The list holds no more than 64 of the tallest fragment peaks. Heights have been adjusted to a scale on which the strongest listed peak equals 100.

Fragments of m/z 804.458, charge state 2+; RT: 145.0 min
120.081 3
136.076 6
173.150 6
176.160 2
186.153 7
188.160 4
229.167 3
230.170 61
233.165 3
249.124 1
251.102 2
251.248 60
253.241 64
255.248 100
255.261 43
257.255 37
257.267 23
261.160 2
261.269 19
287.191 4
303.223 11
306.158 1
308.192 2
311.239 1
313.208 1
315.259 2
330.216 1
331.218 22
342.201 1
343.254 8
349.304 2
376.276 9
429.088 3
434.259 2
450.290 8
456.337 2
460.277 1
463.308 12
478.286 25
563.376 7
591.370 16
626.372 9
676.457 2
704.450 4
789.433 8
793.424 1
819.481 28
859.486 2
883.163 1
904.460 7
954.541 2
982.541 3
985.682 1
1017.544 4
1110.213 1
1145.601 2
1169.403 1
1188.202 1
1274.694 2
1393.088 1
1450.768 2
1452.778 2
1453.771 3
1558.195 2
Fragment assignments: y1 +K(tmt) 376.28; y2 +S 463.31; y3 +Y 626.37; y4 +Y 789.43; y5 +D 904.46; y6 +L 1017.54; b1 +(tmt)-T 331.22; b2 +F 478.29; b3 +L 591.37; b4 +L 704.45; b5 +D 819.48; b6 +Y 982.54; b7 +Y 1145.60; b2-H2O 460.28; a1 303.22; a2 450.29; a3 563.38; a4 676.46; internal LLD 342.20; imm F 120.08; imm Y 136.08; cleaved tag 230.17
Match: (tmt)-TFLLDYYSK(tmt) - near certain
Chemical formula: C72[13C]8H120N12[15N]2O20; Monoisotopic mass: 1606.9012 Da; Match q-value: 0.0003; Protein match: Sorting nexin (A0A3Q2CCK5); Species: Cyprinodon variegatus; Observed mass: 1606.901 Da

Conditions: The sample was sourced from Cyprinodon variegatus. The sample: run type: fraction series; material: liver; sex: male; TMT mix: 5 ethinyl estradiol 100 ng/L pools and 5 solvent control (DMSO) pools; time: 7 days exposure. The proteins were cleaved with trypsin. Acquired on LTQ Orbitrap Elite.